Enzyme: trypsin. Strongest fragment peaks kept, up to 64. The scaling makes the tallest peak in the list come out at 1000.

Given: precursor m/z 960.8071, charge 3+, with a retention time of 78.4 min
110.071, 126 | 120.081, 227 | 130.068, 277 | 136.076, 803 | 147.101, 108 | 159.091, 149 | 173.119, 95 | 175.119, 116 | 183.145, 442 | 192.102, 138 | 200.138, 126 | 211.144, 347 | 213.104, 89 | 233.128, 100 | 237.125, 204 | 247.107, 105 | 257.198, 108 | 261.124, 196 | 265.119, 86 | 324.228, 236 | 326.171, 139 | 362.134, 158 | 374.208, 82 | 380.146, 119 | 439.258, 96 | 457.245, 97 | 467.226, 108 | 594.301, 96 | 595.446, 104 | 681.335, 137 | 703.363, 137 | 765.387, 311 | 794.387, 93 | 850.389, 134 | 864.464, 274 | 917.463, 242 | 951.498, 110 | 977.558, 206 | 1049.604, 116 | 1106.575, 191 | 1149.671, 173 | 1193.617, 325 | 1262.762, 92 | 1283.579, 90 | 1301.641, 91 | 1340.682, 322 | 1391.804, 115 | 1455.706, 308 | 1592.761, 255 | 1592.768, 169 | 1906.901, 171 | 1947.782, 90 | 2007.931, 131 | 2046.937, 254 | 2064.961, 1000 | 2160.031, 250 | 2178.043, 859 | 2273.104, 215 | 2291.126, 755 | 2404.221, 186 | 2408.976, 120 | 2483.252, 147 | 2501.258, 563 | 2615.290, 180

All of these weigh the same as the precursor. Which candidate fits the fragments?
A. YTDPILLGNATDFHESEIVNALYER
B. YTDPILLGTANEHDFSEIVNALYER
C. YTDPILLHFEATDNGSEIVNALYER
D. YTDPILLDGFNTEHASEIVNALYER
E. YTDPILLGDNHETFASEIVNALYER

Select B (YTDPILLGTANEHDFSEIVNALYER). Totals of matched b and y ions: 17 for A, 21 for B, 16 for C, 16 for D and 17 for E.

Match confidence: confident
Assigned peaks: 175.119 (y1 +R) | 467.226 (y3 +YE) | 326.171 (y5++ +AL) | 765.387 (y6 +N) | 864.464 (y7 +V) | 977.558 (y8 +I) | 1106.575 (y9 +E) | 1193.617 (y10 +S) | 1340.682 (y11 +F) | 1455.706 (y12 +D) | 1592.768 (y13 +H) | 1906.901 (y16 +ANE) | 2007.931 (y17 +T) | 2064.961 (y18 +G) | 2178.043 (y19 +L) | 2291.126 (y20 +L) | 2404.221 (y21 +I) | 2501.258 (y22 +P) | 265.119 (b2 +YT) | 380.146 (b3 +D) | 703.363 (b6 +PIL) | 2046.937 (y18-H2O) | 2160.031 (y19-H2O) | 2273.104 (y20-H2O) | 2483.252 (y22-H2O) | 247.107 (b2-H2O) | 362.134 (b3-H2O) | 237.125 (a2) | 211.144 (internal PI) | 324.228 (internal PIL) | 110.071 (Imm-H) | 120.081 (Imm-F) | 136.076 (Imm-Y)